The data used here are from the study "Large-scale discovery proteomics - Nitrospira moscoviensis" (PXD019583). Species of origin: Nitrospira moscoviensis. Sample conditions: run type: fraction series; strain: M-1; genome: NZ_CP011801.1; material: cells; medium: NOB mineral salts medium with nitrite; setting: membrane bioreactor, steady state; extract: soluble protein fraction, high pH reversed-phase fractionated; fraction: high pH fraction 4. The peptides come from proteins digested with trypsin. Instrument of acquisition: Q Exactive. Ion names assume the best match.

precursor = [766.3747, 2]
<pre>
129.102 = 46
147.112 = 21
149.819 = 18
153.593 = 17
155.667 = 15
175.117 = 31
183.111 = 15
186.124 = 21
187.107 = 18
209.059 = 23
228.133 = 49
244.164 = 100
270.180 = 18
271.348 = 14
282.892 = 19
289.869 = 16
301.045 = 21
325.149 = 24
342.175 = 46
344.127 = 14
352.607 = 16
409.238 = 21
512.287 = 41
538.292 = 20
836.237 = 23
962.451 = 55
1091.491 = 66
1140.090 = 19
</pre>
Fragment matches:
mz,ion
175.117,y1
228.133,b2
325.149,b3-NH3
342.175,b3
512.287,y4
962.451,y8
1091.491,y9
Best candidate: LNNVESFTDTHVR
P(correct): 0.99
Modifications: none; Molecular formula: C65H102N20O23; Matched intensity: 39%; Cleavages seen: 6 of 12; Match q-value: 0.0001; Protein match: DUF3386 family protein (NITMOv2_2388, A0A0K2GCX5); Residues whose order the peaks leave open: L1-N2, S6-D9, T10-V12